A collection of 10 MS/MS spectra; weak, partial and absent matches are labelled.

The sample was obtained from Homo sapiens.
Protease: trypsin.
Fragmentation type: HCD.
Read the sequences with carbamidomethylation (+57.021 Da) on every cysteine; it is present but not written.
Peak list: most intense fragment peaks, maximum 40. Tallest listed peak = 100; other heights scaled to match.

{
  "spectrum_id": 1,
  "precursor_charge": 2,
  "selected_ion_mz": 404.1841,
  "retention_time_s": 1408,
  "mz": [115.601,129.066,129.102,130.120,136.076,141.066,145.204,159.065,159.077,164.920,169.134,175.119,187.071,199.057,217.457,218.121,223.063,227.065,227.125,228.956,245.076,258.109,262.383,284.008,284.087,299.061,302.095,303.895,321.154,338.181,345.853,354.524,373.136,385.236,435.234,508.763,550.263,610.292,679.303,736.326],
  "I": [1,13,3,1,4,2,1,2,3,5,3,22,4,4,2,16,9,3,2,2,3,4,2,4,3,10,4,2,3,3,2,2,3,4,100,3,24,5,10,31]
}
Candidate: AGEDPYR
How sure: 99%
Interpreted peaks: {"b(2)": 129.066, "Imm-Y": 136.076, "internal GE-CO": 159.077, "y(1)": 175.119, "internal GE": 187.071, "internal ED-H2O": 227.065, "internal ED": 245.076, "b(3)": 258.109, "internal GED-H2O": 284.087, "internal GED": 302.095, "y(2)-NH3": 321.154, "y(2)": 338.181, "b(4)": 373.136, "y(3)": 435.234, "y(4)": 550.263, "y(5)": 679.303, "y(6)": 736.326}

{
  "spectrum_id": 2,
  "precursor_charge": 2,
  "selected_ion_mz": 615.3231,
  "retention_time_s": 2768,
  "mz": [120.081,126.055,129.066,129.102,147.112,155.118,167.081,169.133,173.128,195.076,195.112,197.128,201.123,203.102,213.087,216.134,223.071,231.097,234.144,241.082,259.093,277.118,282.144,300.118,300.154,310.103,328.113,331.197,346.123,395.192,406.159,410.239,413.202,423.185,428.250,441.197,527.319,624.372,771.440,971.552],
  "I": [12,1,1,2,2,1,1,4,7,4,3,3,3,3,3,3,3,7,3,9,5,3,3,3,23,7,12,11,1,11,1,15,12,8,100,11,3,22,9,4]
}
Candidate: EESLFPVPPSK
How sure: 99%
Interpreted peaks: {"Imm-F": 120.081, "y(1)-H2O": 129.102, "y(1)": 147.112, "internal PV-CO": 169.133, "internal SL-CO": 173.128, "internal PP": 195.112, "internal PV": 197.128, "internal SL": 201.123, "y(2)-H2O": 216.134, "a(2)": 231.097, "y(2)": 234.144, "b(2)-H2O": 241.082, "b(2)": 259.093, "internal PPS": 282.144, "b(3)-H2O": 328.113, "y(3)": 331.197, "b(3)": 346.123, "y(4)-H2O": 410.239, "y(4)": 428.250, "b(4)-H2O": 441.197, "y(5)": 527.319, "y(6)": 624.372, "y(7)": 771.440, "y(9)": 971.552}

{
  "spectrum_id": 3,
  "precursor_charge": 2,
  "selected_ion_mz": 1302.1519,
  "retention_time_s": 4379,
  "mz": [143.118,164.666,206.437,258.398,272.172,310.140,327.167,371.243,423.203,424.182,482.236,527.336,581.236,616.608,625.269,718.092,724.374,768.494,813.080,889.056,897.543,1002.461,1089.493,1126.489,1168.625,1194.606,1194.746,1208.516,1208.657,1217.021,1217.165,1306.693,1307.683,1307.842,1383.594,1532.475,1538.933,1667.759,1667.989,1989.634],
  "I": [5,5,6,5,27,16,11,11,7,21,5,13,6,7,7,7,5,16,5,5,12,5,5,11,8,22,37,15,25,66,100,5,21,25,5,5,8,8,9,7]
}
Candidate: AVPPNN[Deamidated]SNAAEDDLPTVELQGVVPR
How sure: 15%
Not ruled out: AVPPN[Deamidated]NSNAAEDDLPTVELQGVVPR (15%); AVPPNNSN[Deamidated]AAEDDLPTVELQGVVPR (15%); AVPPNNSNAAEDDLPTVELQ[Deamidated]GVVPR (10%)
These differ only in where the modification sits.
Interpreted peaks, assuming the first: {"a(2)": 143.118, "y(2)": 272.172, "y(3)": 371.243, "y(5)": 527.336}

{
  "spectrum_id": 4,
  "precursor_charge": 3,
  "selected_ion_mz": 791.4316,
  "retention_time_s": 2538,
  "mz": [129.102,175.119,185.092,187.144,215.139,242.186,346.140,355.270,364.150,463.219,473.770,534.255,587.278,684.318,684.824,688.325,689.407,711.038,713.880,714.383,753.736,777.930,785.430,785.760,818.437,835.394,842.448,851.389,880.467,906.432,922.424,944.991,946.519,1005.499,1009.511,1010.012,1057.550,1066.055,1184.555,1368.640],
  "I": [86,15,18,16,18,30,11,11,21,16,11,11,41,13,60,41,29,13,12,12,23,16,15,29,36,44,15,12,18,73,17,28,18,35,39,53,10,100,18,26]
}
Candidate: LKLEESLREQAEKEGSALSVR
How sure: 90%
Interpreted peaks: {"y(1)": 175.119, "b(2)": 242.186, "b(3)": 355.270, "y(9)++": 473.770, "y(19)+++": 711.038, "b(12)++": 713.880, "b(12)++ isotope": 714.383, "y(20)+++": 753.736, "b(13)++": 777.930, "prec-H2O+++": 785.430, "prec-NH3+++": 785.760, "y(8)": 818.437, "b(14)++": 842.448, "y(16)++": 880.467, "y(17)++": 944.991, "y(18)++": 1009.511, "y(18)++ isotope": 1010.012, "y(19)++": 1066.055}

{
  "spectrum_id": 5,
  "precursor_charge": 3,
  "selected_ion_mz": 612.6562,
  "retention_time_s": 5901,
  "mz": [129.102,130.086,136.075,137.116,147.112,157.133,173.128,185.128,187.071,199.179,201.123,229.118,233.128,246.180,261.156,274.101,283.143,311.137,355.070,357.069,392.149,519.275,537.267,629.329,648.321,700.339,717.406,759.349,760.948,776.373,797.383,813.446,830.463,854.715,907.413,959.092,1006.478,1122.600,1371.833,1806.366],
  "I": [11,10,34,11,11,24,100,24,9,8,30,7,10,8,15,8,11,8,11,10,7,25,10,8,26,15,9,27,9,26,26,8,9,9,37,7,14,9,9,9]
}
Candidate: LALFNSAIVMQESGEVK
How sure: 99%
Interpreted peaks: {"y(1)-H2O": 129.102, "y(1)-NH3": 130.086, "y(1)": 147.112, "a(2)": 157.133, "b(2)": 185.128, "internal GE": 187.071, "internal EV-CO": 201.123, "internal EV": 229.118, "y(2)": 246.180, "internal ESG": 274.101, "y(5)": 519.275, "b(6)-NH3": 629.329, "y(6)": 648.321, "y(7)-NH3": 759.349, "y(7)": 776.373, "b(8)-NH3": 813.446, "b(8)": 830.463, "y(8)": 907.413, "y(9)": 1006.478}

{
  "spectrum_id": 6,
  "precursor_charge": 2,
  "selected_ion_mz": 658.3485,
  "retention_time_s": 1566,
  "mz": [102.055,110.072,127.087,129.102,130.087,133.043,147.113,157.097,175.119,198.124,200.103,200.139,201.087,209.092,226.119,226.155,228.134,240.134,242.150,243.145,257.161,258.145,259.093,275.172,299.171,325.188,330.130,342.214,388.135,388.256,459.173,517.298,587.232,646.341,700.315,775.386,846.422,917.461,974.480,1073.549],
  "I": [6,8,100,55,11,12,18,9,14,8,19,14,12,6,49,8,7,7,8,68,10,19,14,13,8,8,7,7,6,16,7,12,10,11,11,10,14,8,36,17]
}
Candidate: [Carbamyl]-AKVGAAEEELQK
How sure: 99%
Interpreted peaks: {"Imm-E": 102.055, "y(1)-H2O": 129.102, "y(1)-NH3": 130.087, "y(1)": 147.113, "internal VG": 157.097, "internal GAA": 200.103, "internal AE": 201.087, "b(2)-NH3": 226.119, "internal VGA": 228.134, "internal LQ": 242.150, "b(2)": 243.145, "y(2)-H2O": 257.161, "y(2)-NH3": 258.145, "internal EE": 259.093, "y(2)": 275.172, "internal VGAA": 299.171, "b(3)-NH3": 325.188, "internal AEE": 330.130, "b(3)": 342.214, "internal EEE": 388.135, "y(3)": 388.256, "internal AEEE": 459.173, "y(4)": 517.298, "y(5)": 646.341, "y(6)": 775.386, "y(7)": 846.422, "y(8)": 917.461, "y(9)": 974.480, "y(10)": 1073.549}

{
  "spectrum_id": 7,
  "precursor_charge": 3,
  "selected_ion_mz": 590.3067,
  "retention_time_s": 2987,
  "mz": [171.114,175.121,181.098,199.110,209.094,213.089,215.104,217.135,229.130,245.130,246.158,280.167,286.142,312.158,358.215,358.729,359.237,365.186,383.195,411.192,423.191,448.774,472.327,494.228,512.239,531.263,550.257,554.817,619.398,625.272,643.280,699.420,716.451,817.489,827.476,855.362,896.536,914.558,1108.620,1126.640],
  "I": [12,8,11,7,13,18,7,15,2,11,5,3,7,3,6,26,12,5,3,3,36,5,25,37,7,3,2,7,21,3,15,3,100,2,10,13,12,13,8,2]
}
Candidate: EPVDAMPDPTPFLLAR
How sure: 99%
Interpreted peaks: {"y(1)": 175.121, "a(2)": 199.110, "b(2)-H2O": 209.094, "internal PD": 213.089, "internal VD": 215.104, "internal PF-CO": 217.135, "y(2)-NH3": 229.130, "internal PF": 245.130, "y(2)": 246.158, "internal VDA": 286.142, "internal PVD": 312.158, "internal PFL": 358.215, "y(6)++": 358.729, "internal PVDA": 383.195, "internal PDPT": 411.192, "b(4)-H2O": 423.191, "y(8)-H2O++": 448.774, "y(4)": 472.327, "b(5)-H2O": 494.228, "b(5)": 512.239, "y(10)-H2O++": 554.817, "y(5)": 619.398, "b(6)-H2O": 625.272, "b(6)": 643.280, "y(6)-NH3": 699.420, "y(6)": 716.451, "b(8)": 855.362, "y(8)-H2O": 896.536, "y(8)": 914.558, "y(10)-H2O": 1108.620, "y(10)": 1126.640}

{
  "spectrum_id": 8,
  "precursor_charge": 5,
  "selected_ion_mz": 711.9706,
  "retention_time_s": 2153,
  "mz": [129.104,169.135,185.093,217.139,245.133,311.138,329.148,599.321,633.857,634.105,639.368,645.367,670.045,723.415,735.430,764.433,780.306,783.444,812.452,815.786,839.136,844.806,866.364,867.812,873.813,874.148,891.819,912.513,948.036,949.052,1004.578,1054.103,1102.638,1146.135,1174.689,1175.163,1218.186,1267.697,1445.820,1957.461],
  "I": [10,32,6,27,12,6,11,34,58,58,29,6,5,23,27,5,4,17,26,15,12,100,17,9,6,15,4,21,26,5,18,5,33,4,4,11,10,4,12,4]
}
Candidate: LMSSSGTSDASPSGSPVLASYKPAPPKDKLPETPR
How sure: 90%
Interpreted peaks: {"internal SP": 185.093, "a(2)": 217.139, "b(2)": 245.133, "internal SPSG": 329.148, "y(5)": 599.321, "y(11)++": 639.368, "y(18)+++": 670.045, "y(13)++": 723.415, "y(20)+++": 735.430, "y(21)+++": 764.433, "y(22)+++": 783.444, "y(23)+++": 812.452, "y(24)+++": 844.806, "b(9)": 866.364, "y(25)+++": 873.813, "y(25)+++ isotope": 874.148, "y(16)++": 912.513, "y(17)++": 948.036, "y(18)++": 1004.578, "y(19)++": 1054.103, "y(20)++": 1102.638, "y(21)++": 1146.135, "y(23)++": 1218.186, "y(13)": 1445.820}

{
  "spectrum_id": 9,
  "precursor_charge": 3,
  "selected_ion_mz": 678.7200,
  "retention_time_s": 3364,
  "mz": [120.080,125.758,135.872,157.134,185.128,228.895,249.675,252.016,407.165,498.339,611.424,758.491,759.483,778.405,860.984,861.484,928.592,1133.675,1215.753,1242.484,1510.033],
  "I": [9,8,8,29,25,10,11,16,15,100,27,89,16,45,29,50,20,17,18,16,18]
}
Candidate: IAQPGDHVSVTGIFLPILR isolated at M+1
How sure: 85%
Not ruled out: IAQ[Deamidated]PGDHVSVTGIFLPILR (5%)
Either deamidation, or the instrument picked a heavier isotope.
Interpreted peaks, assuming the first: {"Imm-F": 120.080, "a(2)": 157.134, "b(2)": 185.128, "y(4)++": 249.675, "internal PGDH": 407.165, "y(4)": 498.339, "y(5)": 611.424, "y(6)": 758.491, "y(16)++": 860.984, "y(16)++ isotope": 861.484, "y(8)": 928.592, "y(11)": 1215.753}

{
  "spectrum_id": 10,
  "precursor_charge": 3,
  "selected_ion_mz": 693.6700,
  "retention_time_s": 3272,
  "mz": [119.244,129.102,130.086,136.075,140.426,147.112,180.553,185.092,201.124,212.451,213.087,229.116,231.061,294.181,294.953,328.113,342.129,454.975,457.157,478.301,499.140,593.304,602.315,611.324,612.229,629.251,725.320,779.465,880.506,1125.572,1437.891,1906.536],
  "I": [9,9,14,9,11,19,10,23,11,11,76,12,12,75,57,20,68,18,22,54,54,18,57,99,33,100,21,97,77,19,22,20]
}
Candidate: DDNGNILDPDETSTIALFK isolated at M+1
How sure: 90%
Interpreted peaks: {"y(1)-H2O": 129.102, "y(1)-NH3": 130.086, "y(1)": 147.112, "internal DP-CO": 185.092, "internal LD-CO": 201.124, "internal DP": 213.087, "internal LD": 229.116, "b(2)": 231.061, "y(2)": 294.181, "internal DPD": 328.113, "internal PDE": 342.129, "internal DPDE": 457.157, "y(4)": 478.301, "b(5)-NH3": 499.140, "y(11)-H2O++": 602.315, "y(11)++": 611.324, "b(6)-NH3": 612.229, "b(6)": 629.251, "y(7)": 779.465, "y(8)": 880.506}